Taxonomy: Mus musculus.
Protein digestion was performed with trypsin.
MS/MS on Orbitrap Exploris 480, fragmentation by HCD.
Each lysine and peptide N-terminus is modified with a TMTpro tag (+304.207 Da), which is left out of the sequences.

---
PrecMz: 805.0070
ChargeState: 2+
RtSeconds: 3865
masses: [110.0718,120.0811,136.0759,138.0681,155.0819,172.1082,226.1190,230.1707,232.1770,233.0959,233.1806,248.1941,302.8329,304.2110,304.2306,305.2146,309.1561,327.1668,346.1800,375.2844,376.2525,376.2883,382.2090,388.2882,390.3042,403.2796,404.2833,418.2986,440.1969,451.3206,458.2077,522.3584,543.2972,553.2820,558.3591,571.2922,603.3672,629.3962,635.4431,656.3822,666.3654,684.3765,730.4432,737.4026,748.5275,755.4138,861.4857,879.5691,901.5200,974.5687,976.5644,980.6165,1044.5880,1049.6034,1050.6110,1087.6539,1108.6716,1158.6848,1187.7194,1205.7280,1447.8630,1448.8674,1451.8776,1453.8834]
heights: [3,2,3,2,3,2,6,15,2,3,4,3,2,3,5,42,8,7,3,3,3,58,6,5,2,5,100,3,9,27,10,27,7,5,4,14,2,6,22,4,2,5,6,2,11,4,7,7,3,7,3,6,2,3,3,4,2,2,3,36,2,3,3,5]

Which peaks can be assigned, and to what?
y(1) (451.3206), y(2) (522.3584), y(3) (635.4431), y(4) (748.5275), y(5) (879.5691), y(6) (980.6165), y(8) (1108.6716), y(9) (1205.7280), y(9)^2+ (603.3672), b(1) (404.2833), b(3) (558.3591), b(4) (629.3962), b(5) (730.4432), b(6) (861.4857), b(7) (974.5687), b(8) (1087.6539), b(9) (1158.6848), y(9)-H2O (1187.7194), a(1) (376.2883), int. PG (155.0819), int. PGA (226.1190), int. TM (233.0959), int. PGAT (327.1668), int. TML (346.1800), int. PGATM (458.2077), int. PGATML (571.2922), cleaved tag (305.2146)

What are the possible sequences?
VPGATMLLAK (prob. 0.99)

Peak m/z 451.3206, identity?
m/z 451.3206 is labelled y(1), which refers to the last residue (K), charge 1+.

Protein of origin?
Methylmalonate-semialdehyde/malonate-semialdehyde dehydrogenase [acylating], mitochondrial (Aldh6a1, Q9EQ20), residues 214 to 223.

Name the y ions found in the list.
y1, y2, y3, y4, y5, y6, y8 and y9.